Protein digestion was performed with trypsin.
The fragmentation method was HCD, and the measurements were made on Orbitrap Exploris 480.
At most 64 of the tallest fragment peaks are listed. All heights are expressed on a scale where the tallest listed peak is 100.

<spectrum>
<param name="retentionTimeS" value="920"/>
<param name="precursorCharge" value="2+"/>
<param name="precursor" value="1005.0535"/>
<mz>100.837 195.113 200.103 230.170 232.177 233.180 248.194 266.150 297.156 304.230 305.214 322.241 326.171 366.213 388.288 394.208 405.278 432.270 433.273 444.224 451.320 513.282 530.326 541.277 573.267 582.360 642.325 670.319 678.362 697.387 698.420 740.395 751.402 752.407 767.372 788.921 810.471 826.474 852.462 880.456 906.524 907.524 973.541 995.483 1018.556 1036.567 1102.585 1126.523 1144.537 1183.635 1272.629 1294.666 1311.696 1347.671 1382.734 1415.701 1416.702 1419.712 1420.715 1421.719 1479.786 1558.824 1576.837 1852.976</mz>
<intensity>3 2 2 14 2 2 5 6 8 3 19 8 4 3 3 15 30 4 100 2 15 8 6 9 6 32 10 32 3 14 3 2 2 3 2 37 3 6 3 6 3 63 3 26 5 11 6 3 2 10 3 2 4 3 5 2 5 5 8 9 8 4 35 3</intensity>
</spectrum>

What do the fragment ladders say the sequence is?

Precursor m/z 1005.0535 at 2+ works out to 2008.092 Da neutral mass.

y series, C-terminal residue first, counted from water plus a proton (19.018):
y1 451.320: +432.302 = K(+304.21)
y2 582.360: +131.040 = M
y3 697.387: +115.027 = D
y4 810.471: +113.084 = L/I
y5 907.524: +97.053 = P
y6 1036.567: +129.043 = E
y7 1183.635: +147.068 = F
y8 1311.696: +128.061 = Q
y9 1382.734: +71.038 = A
y10 1479.786: +97.052 = P
y11 1576.837: +97.051 = P
Interval from the last y ion to the full peptide (MH+): 432.26 = Q with the terminal +304.21

The b ions, taken from the N-terminus, build up from a proton (1.007):
b1 433.273: +432.266 = Q with the terminal +304.21
b2 530.326: +97.053 = P
b4 698.420: +168.094 = tentatively A + P, order unknown
b5 826.474: +128.054 = Q
b6 973.541: +147.067 = F
b7 1102.585: +129.044 = E

The spectrum matches [+304.2071]-QPPAQFEPLDMK[+304.2071], whose calculated mass is 2008.095 Da. Caveat: nothing in these steps tells L from I.

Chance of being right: 0.99
Fragment annotation: 195.113 is int PP, 200.103 is int AQ, 266.150 is int PPA, 297.156 is int PAQ, 305.214 is cleaved tag, 326.171 is int PLD, 394.208 is int PPAQ, 405.278 is a1, 433.273 is b1, 444.224 is int PAQF, 451.320 is y1, 530.326 is b2, 541.277 is int PPAQF, 573.267 is int PAQFE, 582.360 is y2, 670.319 is int PPAQFE, 697.387 is y3, 698.420 is b4, 740.395 is y10²⁺, 788.921 is y11²⁺, 810.471 is y4, 826.474 is b5, 907.524 is y5, 973.541 is b6, 1018.556 is y6-H2O, 1036.567 is y6, 1102.585 is b7, 1183.635 is y7, 1294.666 is y8-NH3, 1311.696 is y8, 1382.734 is y9, 1479.786 is y10, 1558.824 is y11-H2O, 1576.837 is y11